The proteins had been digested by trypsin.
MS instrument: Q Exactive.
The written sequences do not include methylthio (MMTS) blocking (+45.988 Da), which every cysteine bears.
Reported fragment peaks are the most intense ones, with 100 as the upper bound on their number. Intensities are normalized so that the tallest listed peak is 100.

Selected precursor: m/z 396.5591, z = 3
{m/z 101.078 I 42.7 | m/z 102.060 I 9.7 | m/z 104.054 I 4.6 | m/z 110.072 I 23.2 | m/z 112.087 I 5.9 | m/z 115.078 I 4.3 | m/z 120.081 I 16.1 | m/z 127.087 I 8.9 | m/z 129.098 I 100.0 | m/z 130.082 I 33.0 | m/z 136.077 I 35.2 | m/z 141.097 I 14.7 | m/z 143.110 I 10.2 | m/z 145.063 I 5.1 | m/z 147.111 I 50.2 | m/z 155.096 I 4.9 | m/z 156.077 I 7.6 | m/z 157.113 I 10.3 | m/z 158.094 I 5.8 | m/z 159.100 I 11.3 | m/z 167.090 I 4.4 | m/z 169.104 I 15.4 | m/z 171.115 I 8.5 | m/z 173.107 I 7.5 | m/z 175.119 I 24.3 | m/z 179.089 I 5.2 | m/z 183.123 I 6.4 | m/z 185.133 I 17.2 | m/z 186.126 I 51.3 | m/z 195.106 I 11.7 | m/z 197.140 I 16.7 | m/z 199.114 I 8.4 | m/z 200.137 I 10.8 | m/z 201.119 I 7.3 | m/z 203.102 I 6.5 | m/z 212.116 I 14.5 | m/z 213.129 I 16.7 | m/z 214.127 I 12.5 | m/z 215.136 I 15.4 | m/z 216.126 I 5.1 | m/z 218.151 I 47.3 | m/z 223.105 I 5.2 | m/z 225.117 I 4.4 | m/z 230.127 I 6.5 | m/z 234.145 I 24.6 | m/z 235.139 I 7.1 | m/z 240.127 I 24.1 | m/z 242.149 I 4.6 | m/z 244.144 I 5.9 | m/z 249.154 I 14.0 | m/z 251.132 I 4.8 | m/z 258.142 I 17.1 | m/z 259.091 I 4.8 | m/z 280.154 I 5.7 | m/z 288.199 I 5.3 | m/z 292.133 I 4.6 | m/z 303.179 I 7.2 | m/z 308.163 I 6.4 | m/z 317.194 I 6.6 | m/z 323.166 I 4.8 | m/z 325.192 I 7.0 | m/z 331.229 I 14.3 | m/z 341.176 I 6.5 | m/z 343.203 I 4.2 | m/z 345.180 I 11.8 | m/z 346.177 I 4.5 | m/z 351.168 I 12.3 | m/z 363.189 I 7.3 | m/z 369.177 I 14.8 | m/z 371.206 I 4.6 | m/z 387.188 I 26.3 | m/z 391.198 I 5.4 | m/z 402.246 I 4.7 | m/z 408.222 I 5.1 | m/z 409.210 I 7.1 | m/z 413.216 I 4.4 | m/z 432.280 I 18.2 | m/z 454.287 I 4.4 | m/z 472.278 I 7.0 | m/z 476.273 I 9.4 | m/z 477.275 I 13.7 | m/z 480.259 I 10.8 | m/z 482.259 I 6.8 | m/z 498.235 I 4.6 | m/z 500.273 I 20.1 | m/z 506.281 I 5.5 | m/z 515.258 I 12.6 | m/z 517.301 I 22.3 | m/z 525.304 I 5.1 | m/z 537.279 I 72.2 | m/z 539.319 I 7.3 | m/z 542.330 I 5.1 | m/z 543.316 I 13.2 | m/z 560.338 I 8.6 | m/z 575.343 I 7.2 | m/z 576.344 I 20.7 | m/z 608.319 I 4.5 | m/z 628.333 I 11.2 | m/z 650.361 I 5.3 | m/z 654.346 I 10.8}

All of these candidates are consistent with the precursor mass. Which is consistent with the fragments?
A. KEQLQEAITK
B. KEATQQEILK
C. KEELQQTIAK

The peptide is KEELQQTIAK (C). Match counts for b and y ions: 3 for A, 2 for B and 9 for C.

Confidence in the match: 99%
Assigned peaks: 147.111: y1+, 218.151: y2+, 387.188: b3+, 500.273: b4+, 432.280: y4+, 258.142: b2+, 369.177: b3-H2O+, 331.229: y3+, 543.316: y5-NH3+, 628.333: b5+, 200.137: y2-H2O+, 560.338: y5+, 472.278: a4+, 482.259: b4-H2O+, 542.330: y5-H2O+